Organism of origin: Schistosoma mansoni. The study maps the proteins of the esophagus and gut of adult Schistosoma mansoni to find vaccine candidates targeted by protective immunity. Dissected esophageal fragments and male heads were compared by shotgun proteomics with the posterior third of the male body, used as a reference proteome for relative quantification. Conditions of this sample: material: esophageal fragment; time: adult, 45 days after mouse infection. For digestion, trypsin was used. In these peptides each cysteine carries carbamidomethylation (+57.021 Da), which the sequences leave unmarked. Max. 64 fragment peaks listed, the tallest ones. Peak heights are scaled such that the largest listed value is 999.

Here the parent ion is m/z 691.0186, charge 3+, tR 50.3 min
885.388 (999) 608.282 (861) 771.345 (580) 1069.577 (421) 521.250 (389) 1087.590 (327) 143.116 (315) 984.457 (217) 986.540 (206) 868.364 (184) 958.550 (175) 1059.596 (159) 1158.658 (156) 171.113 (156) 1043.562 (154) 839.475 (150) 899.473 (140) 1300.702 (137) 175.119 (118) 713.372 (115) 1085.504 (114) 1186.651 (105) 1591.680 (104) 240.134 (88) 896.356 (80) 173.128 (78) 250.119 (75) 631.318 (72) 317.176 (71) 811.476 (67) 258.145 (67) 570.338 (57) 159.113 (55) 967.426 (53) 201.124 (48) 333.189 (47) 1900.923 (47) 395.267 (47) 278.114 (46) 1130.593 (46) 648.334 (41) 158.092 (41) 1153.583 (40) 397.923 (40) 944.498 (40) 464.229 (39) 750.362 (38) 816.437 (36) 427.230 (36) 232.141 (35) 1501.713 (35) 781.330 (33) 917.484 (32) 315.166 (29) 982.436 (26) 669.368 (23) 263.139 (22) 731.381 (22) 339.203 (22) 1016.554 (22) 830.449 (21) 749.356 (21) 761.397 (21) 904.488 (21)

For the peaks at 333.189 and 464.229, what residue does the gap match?
The step is 131.040; methionine (M) has residue mass 131.040 and matches it.

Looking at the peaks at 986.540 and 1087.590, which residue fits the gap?
Delta = 101.050; match: threonine (T) (residue mass 101.048).

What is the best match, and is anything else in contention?
GLSVGRPTAFTVNYSGMTGR
Posterior probability: 0.99

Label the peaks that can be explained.
y1 = 175.119; y2 = 232.141; y3 = 333.189; y4 = 464.229; y5 = 521.250; y6 = 608.282; y7 = 771.345; y8 = 885.388; y9 = 984.457; y10 = 1085.504; y14 = 1501.713; y18 = 1900.923; b2 = 171.113; b3 = 258.145; b6 = 570.338; b9 = 839.475; b10 = 986.540; b11 = 1087.590; b12 = 1186.651; b13 = 1300.702; y1-NH3 = 158.092; y8-NH3 = 868.364; y9-NH3 = 967.426; b3-H2O = 240.134; b4-H2O = 339.203; b11-H2O = 1069.577; a2 = 143.116; a9 = 811.476; a10 = 958.550; a11 = 1059.596; a12 = 1158.658; int. LS-CO = 173.128; int. LS = 201.124; int. NY-CO = 250.119; int. NY = 278.114; int. TVN = 315.166

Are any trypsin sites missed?
No missed cleavages.

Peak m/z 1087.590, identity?
m/z 1087.590 is labelled b11, which refers to the first 11 residues (GLSVGRPTAFT), charge 1+.

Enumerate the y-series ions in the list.
y1, y2, y3, y4, y5, y6, y7, y8, y9, y10, y14 and y18.